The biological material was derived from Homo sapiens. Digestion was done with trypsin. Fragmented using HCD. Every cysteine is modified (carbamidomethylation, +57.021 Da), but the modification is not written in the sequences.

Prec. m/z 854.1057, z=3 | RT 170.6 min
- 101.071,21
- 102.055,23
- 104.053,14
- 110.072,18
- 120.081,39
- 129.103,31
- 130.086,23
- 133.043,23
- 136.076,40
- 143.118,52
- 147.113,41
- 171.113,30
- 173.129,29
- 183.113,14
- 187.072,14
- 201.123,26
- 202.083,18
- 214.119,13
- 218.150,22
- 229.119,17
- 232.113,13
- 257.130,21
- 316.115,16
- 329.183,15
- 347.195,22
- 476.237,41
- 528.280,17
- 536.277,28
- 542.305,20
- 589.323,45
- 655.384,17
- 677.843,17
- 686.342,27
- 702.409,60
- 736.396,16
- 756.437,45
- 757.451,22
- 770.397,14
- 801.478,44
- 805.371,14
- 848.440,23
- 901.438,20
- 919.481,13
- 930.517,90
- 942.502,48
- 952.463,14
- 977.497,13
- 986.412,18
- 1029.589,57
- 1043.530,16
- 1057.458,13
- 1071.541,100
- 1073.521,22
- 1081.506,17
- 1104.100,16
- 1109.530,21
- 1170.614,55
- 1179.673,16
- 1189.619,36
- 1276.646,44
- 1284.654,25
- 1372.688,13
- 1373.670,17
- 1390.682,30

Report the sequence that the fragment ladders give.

The neutral mass calculated from the precursor m/z 854.1057 and charge 3+ is 2559.295 Da.

Reading from the C-terminal end, the y series starts at water plus a proton (19.018):
y1 147.113: +128.095 = K
y2 218.150: +71.037 = A
y3 347.195: +129.045 = E
y4 476.237: +129.042 = E
y5 589.323: +113.086 = L/I
y6 702.409: +113.086 = L/I
y7 801.478: +99.069 = V
y8 930.517: +129.039 = E
y9 1029.589: +99.072 = V
y10 1189.619: +160.030 = C(+57.02)
y11 1276.646: +87.027 = S
y12 1390.682: +114.036 = N
Gap from the last y ion to MH+: 1169.62 = a stretch of undetermined residues

b ions, from the N-terminus, starting at a proton (1.007):
b2 171.113: +170.106 = perhaps A + V, or G + L/I (order unknown)
b 542.305: +371.192 = a stretch of undetermined residues
b 655.384: +113.079 = L/I
b 756.437: +101.053 = T
b 942.502: +186.065 = perhaps W, or A + D, or E + G (order unknown)
b 1071.541: +129.039 = E
b 1170.614: +99.073 = V
b 1284.654: +114.040 = N

Reading, N- to C-terminus: (170.106 Da)(371.192 Da)LT(186.065 Da)EVNSCVEVLLEEAK (unresolved stretches are given as masses). Any L could be I.

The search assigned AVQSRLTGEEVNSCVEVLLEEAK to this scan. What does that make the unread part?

170.106 = AV (calculated 170.106)
371.192 = QSR (calculated 371.192)
186.065 = GE (calculated 186.064)
Total: 2559.285 Da calculated, 2559.295 Da from the precursor.

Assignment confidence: 0.99
What each peak is: Imm-Q (101.071), Imm-E (102.055), y1-H2O+ (129.103), y1-NH3+ (130.086), Imm-C(cam) (133.043), a2+ (143.118), y1+ (147.113), b2+ (171.113), int(GE) (187.072), y2-NH3+ (201.123), int(NS) (202.083), int(VN) (214.119), y2+ (218.150), int(EV) (229.119), int(GEE) (316.115), y3-H2O+ (329.183), y3+ (347.195), y4+ (476.237), b10++ (536.277), b5+ (542.305), y5+ (589.323), b6+ (655.384), b13-NH3++ (677.843), b13++ (686.342), y6+ (702.409), b7+ (756.437), y7+ (801.478), prec-NH3+++ (848.440), y8+ (930.517), b9+ (942.502), b18-H2O++ (977.497), y9+ (1029.589), b10+ (1071.541), b11+ (1170.614), y10+ (1189.619), y11+ (1276.646), b12+ (1284.654), y12-H2O+ (1372.688), y12-NH3+ (1373.670), y12+ (1390.682)